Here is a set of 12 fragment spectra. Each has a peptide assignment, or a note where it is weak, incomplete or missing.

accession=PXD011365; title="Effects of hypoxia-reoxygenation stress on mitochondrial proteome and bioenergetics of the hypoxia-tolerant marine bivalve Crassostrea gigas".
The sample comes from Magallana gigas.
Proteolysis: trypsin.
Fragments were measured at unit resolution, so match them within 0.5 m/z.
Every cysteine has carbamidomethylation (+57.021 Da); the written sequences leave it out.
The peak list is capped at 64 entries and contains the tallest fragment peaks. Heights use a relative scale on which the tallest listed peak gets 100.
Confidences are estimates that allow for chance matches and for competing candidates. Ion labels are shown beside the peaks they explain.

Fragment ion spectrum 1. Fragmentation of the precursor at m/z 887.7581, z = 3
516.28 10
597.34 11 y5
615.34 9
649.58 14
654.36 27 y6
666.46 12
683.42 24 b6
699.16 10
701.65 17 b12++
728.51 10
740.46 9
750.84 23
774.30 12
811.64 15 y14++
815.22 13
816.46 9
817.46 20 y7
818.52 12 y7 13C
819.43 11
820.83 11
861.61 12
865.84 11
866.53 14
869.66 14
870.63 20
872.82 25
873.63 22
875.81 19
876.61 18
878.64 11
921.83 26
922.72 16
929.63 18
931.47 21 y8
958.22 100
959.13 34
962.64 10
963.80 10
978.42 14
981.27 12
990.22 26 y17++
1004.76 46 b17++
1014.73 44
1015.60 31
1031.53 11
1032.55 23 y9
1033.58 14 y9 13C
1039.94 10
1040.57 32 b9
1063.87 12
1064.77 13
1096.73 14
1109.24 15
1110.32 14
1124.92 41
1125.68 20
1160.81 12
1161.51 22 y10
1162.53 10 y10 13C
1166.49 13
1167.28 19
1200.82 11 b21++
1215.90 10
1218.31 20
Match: ALQQNQPFIFDVVETNYGN[+0.9840]GYDK
Reliability: strong
Monoisotopic mass: 2660.2395 Da
Explained intensity: 28%
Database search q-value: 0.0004
Neutral mass: 2660.252 Da

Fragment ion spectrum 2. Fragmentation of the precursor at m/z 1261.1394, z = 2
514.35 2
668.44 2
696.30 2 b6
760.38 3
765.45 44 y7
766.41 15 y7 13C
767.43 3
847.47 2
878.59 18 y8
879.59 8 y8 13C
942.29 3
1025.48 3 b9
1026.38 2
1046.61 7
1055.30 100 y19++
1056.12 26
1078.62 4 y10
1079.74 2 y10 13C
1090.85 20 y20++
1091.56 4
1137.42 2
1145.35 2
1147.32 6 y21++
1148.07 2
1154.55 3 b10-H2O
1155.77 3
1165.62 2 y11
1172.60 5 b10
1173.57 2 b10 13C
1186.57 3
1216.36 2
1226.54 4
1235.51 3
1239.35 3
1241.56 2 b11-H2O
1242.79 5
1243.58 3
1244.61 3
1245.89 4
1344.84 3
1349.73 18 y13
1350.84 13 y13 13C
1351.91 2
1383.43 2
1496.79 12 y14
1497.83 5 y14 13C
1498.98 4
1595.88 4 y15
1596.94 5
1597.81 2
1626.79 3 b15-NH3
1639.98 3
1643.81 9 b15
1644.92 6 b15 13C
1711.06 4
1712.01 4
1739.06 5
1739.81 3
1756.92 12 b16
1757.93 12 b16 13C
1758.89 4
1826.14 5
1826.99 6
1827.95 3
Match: VELAPWN[+0.9840]DVFSPSSILPASFTSR
Reliability: strong
Monoisotopic mass: 2520.2537 Da
Explained intensity: 69%
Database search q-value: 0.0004
Neutral mass: 2520.264 Da

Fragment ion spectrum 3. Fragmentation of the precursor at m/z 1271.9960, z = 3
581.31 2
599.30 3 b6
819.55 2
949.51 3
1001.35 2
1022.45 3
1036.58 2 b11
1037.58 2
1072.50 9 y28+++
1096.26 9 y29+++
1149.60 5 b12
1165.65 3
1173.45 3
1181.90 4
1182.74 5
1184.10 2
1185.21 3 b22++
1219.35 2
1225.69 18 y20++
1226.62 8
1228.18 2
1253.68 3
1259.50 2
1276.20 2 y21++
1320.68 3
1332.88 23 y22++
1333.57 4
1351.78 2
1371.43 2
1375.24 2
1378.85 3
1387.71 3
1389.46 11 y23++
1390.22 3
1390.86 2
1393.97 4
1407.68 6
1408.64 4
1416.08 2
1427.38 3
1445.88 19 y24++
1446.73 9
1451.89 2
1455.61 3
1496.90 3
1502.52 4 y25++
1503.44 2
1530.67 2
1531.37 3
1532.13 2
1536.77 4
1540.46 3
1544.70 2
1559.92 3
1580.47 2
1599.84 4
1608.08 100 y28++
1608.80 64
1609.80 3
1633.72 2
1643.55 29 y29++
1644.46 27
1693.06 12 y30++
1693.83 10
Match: LSDLVAPGGILIITSPYTWLEEFTDKETWLGGYK selected as M+1
Reliability: strong
Monoisotopic mass: 3811.9600 Da
Explained intensity: 51%
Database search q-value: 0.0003
Neutral mass: 3812.966 Da (M+1 peak)

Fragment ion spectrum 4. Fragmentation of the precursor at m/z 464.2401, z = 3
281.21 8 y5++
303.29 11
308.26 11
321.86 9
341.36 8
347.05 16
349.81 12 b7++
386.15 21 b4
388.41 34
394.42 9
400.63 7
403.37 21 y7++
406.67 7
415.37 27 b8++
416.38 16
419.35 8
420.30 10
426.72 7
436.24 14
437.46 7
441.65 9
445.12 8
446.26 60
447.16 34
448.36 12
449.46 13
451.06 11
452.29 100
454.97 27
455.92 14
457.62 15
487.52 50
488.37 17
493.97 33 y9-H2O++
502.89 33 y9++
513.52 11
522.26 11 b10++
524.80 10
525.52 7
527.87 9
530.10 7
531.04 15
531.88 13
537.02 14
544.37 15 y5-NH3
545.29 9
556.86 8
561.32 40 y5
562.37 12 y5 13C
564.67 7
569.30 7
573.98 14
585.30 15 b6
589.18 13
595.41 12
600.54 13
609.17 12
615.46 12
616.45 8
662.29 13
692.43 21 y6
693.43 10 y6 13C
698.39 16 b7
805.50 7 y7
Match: GDNVAQLMTLAEK selected as M+1
Reliability: very strong
Monoisotopic mass: 1388.6970 Da
Explained intensity: 28%
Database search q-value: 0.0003
Neutral mass: 1389.698 Da (M+1 peak)

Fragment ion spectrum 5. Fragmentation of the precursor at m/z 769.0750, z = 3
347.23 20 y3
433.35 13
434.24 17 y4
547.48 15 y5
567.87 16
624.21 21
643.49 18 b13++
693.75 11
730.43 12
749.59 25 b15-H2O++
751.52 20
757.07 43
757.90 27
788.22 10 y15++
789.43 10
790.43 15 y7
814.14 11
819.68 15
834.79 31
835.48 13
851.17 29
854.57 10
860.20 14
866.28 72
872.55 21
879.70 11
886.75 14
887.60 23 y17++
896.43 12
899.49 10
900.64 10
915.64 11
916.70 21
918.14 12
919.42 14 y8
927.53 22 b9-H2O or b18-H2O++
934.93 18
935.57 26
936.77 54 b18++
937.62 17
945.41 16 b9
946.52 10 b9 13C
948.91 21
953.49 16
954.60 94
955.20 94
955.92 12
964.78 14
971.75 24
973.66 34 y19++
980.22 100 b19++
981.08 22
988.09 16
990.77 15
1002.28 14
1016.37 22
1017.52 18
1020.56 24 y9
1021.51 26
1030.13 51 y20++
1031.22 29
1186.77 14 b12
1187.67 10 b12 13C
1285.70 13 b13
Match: VFLTAAQTLAGLVTEENLSN[+0.9840]GR
Reliability: strong
Monoisotopic mass: 2304.1961 Da
Explained intensity: 34%
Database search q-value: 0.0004
Neutral mass: 2304.203 Da

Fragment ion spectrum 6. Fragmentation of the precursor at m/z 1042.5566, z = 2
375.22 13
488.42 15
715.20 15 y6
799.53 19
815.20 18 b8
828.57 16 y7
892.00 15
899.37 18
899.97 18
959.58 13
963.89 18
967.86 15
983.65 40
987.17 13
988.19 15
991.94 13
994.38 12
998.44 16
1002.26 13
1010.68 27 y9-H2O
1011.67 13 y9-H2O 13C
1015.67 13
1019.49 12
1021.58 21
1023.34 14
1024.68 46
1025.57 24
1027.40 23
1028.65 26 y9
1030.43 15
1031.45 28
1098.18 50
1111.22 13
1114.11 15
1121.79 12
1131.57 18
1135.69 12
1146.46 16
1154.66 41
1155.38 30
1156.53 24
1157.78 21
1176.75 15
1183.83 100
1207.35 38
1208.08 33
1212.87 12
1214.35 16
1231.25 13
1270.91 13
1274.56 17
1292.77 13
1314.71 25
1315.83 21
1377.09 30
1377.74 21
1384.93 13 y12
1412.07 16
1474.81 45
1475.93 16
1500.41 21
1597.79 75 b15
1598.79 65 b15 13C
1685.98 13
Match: SAQLGDQDIQSLIEVLLNK
Reliability: weak
Neutral mass: 2083.099 Da

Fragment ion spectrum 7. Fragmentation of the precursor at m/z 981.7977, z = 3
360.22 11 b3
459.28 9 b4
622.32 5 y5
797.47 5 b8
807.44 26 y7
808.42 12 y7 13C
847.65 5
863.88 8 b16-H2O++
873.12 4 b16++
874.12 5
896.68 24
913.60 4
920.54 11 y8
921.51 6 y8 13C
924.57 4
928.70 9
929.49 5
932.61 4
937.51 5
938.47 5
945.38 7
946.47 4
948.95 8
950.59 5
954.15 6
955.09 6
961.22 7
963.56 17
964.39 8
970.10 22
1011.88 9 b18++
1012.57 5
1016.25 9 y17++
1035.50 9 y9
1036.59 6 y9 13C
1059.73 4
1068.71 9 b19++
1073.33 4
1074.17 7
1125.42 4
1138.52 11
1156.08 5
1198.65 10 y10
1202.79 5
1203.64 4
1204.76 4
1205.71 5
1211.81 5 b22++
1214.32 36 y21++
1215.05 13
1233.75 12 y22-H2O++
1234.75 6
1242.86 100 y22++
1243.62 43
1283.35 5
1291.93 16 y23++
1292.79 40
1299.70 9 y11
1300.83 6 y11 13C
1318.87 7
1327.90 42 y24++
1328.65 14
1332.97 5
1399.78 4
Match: CQAVGPAIDEKEDTETYDIGQTFINK selected as M+1
Reliability: very strong
Monoisotopic mass: 2941.3651 Da
Explained intensity: 51%
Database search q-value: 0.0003
Neutral mass: 2942.371 Da (M+1 peak)

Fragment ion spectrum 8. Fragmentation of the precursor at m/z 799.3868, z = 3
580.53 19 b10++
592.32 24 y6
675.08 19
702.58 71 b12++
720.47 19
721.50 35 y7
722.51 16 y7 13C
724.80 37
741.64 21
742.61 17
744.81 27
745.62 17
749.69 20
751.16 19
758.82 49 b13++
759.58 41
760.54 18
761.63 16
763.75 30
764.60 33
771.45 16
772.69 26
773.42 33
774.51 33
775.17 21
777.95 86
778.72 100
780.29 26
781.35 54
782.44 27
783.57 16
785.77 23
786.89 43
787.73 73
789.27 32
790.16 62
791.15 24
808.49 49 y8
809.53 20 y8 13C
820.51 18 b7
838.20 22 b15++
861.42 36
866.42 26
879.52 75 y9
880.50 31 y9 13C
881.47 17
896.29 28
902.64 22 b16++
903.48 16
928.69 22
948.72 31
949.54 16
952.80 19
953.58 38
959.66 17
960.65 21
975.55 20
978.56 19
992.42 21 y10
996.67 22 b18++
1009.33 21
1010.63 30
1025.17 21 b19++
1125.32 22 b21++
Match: YDELKGNPLEEDIASETSGSLK selected as M+1
Reliability: strong
Monoisotopic mass: 2394.1438 Da
Explained intensity: 28%
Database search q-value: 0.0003
Neutral mass: 2395.139 Da (M+1 peak)

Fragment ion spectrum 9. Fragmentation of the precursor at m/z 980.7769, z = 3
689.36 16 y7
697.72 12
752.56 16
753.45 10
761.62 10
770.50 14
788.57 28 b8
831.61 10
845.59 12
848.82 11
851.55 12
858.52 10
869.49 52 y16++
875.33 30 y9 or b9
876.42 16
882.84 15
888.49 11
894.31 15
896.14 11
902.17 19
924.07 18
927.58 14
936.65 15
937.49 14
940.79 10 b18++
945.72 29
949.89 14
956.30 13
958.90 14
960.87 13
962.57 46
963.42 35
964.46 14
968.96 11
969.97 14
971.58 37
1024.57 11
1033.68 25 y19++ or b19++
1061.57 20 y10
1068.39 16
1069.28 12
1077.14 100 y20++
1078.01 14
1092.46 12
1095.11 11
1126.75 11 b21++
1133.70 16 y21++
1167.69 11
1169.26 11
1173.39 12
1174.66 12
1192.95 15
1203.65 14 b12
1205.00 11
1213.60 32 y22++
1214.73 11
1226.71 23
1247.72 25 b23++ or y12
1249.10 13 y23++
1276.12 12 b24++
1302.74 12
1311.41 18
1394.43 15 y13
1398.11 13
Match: GVSSIACISVNDPFVM[+15.9949]DAWGENQGAN[+0.9840]GK
Reliability: moderate
Alternatives: GVSSIACISVNDPFVM[+15.9949]DAWGEN[+0.9840]QGANGK - very weak
Positional isomers that this scan does not fully resolve.
Neutral mass: 2939.309 Da

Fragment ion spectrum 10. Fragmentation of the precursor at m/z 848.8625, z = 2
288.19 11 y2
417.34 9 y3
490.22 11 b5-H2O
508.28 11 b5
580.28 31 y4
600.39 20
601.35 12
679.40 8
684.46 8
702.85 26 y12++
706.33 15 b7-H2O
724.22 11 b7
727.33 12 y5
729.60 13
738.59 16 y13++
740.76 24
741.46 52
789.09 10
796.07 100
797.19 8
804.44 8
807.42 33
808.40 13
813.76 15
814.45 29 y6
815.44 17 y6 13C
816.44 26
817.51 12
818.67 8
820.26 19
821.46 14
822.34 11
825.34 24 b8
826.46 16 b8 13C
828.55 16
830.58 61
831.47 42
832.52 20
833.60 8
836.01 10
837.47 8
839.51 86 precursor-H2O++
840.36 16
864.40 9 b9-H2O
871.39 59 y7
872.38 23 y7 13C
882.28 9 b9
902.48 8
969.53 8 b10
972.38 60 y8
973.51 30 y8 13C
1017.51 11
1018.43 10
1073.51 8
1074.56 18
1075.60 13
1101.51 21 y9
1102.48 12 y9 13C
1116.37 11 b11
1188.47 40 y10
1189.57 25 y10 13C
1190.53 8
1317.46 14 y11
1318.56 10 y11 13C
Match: GYASESETGSM[+15.9949]YELR selected as M+1
Reliability: very strong
Monoisotopic mass: 1694.7094 Da
Explained intensity: 49%
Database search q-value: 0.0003
Neutral mass: 1695.710 Da (M+1 peak)

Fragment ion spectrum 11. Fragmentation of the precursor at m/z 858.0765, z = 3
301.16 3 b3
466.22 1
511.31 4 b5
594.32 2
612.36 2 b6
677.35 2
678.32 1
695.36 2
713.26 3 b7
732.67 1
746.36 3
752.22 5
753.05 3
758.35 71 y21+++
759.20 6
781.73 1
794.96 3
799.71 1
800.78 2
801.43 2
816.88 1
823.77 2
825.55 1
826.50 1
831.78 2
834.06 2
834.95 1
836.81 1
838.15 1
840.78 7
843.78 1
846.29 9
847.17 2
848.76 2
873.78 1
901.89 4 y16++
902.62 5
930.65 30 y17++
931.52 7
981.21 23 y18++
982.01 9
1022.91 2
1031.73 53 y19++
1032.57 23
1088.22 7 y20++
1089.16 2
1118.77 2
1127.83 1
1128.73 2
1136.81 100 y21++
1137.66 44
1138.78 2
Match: N[+0.9840]GQPITTGGNYETTYIEGASDKVR
Reliability: moderate
Alternatives: NGQ[+0.9840]PITTGGNYETTYIEGASDKVR - very weak
Positional isomers that this scan does not fully resolve.
Neutral mass: 2571.208 Da

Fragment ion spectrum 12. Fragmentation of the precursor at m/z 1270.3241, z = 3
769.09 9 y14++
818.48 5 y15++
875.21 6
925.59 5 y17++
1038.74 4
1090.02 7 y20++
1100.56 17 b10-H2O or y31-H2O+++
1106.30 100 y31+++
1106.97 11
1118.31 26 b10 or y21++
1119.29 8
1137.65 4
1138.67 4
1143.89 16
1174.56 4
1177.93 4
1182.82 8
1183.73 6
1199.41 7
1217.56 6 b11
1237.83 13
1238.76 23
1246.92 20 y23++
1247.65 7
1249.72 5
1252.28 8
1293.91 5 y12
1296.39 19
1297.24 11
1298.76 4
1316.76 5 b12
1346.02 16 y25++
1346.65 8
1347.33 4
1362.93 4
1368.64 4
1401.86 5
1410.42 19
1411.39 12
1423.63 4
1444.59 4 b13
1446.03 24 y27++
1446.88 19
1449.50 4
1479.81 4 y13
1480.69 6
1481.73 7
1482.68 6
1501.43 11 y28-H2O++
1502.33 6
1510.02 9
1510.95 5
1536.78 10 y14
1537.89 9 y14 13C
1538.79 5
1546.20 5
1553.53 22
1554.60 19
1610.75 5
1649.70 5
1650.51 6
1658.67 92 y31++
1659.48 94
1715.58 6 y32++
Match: DYTLPLSQAEVVQEGN[+0.9840]DVTLVGWGTQVHVLLEVAK
Reliability: moderate
Alternatives: DYTLPLSQAEVVQEGNDVTLVGWGTQVHVLLEVAK selected as M+1 - very weak; DYTLPLSQAEVVQ[+0.9840]EGNDVTLVGWGTQVHVLLEVAK - very weak
Neutral mass: 3807.950 Da